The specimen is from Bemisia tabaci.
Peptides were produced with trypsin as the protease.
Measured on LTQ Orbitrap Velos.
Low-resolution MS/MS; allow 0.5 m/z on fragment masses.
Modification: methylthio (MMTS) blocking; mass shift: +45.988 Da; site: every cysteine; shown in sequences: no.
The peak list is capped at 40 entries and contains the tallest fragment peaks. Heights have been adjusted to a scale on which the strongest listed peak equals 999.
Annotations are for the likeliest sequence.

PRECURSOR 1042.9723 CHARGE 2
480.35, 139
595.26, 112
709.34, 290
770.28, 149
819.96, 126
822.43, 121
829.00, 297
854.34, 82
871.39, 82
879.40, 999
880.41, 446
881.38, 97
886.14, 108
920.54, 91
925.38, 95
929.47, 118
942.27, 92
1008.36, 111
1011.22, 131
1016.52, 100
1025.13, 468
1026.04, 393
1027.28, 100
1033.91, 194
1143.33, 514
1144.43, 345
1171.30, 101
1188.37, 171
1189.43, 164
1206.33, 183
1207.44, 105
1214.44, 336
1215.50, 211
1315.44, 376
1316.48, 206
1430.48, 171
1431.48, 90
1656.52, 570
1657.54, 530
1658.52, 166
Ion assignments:
- y4, 480.35
- y5, 595.26
- y6, 709.34
- y7, 822.43
- y8, 879.40
- y10, 1143.33
- y11, 1214.44
- y12, 1315.44
- y13, 1430.48
- y15, 1656.52
- y15++, 829.00
- y16++, 886.14
- y17++, 929.47
- b7, 770.28
- b8, 871.39
- b9, 942.27
- b11, 1206.33
- y15-H2O++, 819.96
- b8-NH3, 854.34
- b9-NH3, 925.38
- b11-H2O, 1188.37
- precursor-H2O++, 1033.91
- y8 M+1, 880.41
- y10 M+1, 1144.43
- b11 M+1, 1207.44
- y11 M+1, 1215.50
- y12 M+1, 1316.48
- y13 M+1, 1431.48
- y15 M+1, 1657.54
Peptide: LNSNPEDTATYGLNDFADK
ID confidence: near certain
Backbone bonds with an ion: 12 of 18
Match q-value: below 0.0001
Source protein: Cathepsin propeptide inhibitor domain-containing protein (BEMITA_LOCUS4828, A0A9P0A759)
Protein positions: 67-85
Taxon: Bemisia tabaci
Measured neutral mass: 2083.930 Da